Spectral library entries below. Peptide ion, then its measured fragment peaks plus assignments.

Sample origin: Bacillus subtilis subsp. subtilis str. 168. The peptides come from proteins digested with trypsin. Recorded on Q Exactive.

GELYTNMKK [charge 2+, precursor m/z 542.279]
102.056; 17% Imm-E | 106.221; 15% | 110.057; 12% | 114.346; 11% | 114.758; 12% | 117.545; 12%
127.880; 12% | 129.102; 37% y(1)-H2O+ | 130.087; 19% y(1)-NH3+ | 136.075; 15% Imm-Y | 141.066; 18% | 147.113; 28% y(1)+
155.134; 12% | 159.076; 62% a(2)+ | 187.071; 83% b(2)+ | 200.390; 13% | 210.644; 100% | 221.484; 11%
244.069; 11% | 249.161; 20% | 621.342; 26% y(5)+ | 638.554; 14% | 784.401; 41% y(6)+ | 897.481; 23% y(7)+
Reliability: almost certain